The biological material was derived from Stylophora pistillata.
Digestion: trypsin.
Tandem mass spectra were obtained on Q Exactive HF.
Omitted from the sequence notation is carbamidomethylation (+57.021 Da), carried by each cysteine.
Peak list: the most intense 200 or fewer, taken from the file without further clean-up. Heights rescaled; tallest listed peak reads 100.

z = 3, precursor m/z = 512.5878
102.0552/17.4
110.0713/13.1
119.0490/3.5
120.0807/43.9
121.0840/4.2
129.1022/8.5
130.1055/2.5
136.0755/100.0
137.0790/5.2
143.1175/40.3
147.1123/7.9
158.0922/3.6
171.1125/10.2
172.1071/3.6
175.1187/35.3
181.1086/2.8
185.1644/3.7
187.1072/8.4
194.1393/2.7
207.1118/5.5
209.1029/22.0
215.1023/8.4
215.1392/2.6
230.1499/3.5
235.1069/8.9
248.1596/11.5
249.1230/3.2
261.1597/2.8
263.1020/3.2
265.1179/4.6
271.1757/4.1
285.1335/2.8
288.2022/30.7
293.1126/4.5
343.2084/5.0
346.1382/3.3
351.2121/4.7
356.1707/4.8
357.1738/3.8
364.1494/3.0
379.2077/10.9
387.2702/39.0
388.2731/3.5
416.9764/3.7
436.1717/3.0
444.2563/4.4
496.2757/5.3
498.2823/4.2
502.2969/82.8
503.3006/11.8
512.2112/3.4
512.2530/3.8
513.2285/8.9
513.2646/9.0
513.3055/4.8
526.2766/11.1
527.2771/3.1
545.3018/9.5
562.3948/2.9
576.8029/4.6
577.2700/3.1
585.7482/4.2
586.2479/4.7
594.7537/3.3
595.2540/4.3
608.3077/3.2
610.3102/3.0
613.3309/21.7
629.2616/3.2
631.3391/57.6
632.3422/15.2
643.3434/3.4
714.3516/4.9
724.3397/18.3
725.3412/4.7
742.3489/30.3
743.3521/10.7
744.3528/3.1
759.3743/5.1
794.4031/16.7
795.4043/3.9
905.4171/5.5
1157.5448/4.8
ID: GIAHFSEYEDVLR, 99%
PTMs: none
Calculated monoisotopic mass: 1534.7416 Da
Precursor mass error: -0.0 ppm
Matched intensity: 82%
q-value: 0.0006
From protein: Calsyntenin-2 (CLSTN2, A0A2B4S5H8)
Protein's organism: Stylophora pistillata
Order taken from the database: G1-I2, A3-H4, S6-E7
Fragment assignments: y1 +R at 175.1187, y2 +L at 288.2022, y3 +V at 387.2702, y3^2 at 194.1393, y4 +D at 502.2969, y5 +E at 631.3391, y6 +Y at 794.4031, y9 +FSE at 1157.5448, b2 +GI at 171.1125, b4 +AH at 379.2077, b5 +F at 526.2766, b7 +SE at 742.3489, b8 +Y at 905.4171, y1-NH3 at 158.0922, y2-NH3 at 271.1757, y5-H2O at 613.3309, b7-H2O at 724.3397, a2 at 143.1175, a4 at 351.2121, a5 at 498.2823, a7 at 714.3516, internal-AH-CO at 181.1086, internal-DV-CO at 187.1072, internal-FS-CO at 207.1118, internal-AH at 209.1029, internal-DV at 215.1023, internal-FS at 235.1069, internal-EY-CO at 265.1179, internal-HF at 285.1335, internal-EY at 293.1126, internal-FSE-H2O at 346.1382, internal-AHF at 356.1707, internal-FSE at 364.1494, imm(E) at 102.0552, imm(H) at 110.0713, imm(F) at 120.0807, imm(Y) at 136.0755, imm(F)+i at 121.0840, imm(Y)+i at 137.0790, y3+i at 388.2731, y4+i at 503.3006, b5+i at 527.2771, y5+i at 632.3422, b7-H2O+i at 725.3412, b7+i at 743.3521, b7+2i at 744.3528, y6+i at 795.4043